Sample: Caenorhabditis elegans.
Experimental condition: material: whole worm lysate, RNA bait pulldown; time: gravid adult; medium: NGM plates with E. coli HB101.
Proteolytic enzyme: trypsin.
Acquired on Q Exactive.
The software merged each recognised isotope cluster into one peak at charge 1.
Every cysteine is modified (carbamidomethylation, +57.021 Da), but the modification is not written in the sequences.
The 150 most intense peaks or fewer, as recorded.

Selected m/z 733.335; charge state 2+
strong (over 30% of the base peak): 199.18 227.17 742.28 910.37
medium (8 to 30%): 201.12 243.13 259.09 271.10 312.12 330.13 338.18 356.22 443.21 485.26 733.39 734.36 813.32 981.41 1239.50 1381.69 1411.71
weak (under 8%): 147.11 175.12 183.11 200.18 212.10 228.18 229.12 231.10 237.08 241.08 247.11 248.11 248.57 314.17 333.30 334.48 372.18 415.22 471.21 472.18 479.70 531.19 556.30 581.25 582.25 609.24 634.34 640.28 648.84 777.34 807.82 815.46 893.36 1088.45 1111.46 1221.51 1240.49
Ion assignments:
271.10	y2 +HD
531.19	y4 +ME
742.28	y6 +PN
813.32	y7 +A
910.37	y8 +P
981.41	y9 +A
1239.50	y11 +EE
227.17	b2 +II
356.22	b3 +E
485.26	b4 +E
556.30	b5 +A
199.18	a2
212.10	internal PN
231.10	internal EE-CO
241.08	internal EE-H2O
243.13	internal IE
259.09	internal EE
312.12	internal EEA-H2O
330.13	internal EEA
372.18	internal IEE
443.21	internal IEEA
472.18	internal PNME
609.24	internal PNMEH
200.18	a2 13C
228.18	b2 13C
First choice: IIEEAPAPNMEHD [secure, 99%]
Elemental formula: C62H96N16O23S
Calculated monoisotopic mass: 1464.6555 Da
Intensity explained: 74%
From protein: Methylcrotonoyl-CoA carboxylase subunit alpha, mitochondrial (mccc-1, O45430)
Species: Caenorhabditis elegans
Observed mass: 1464.655 Da
Order taken from the database: P8-N9, M10-E11, H12-D13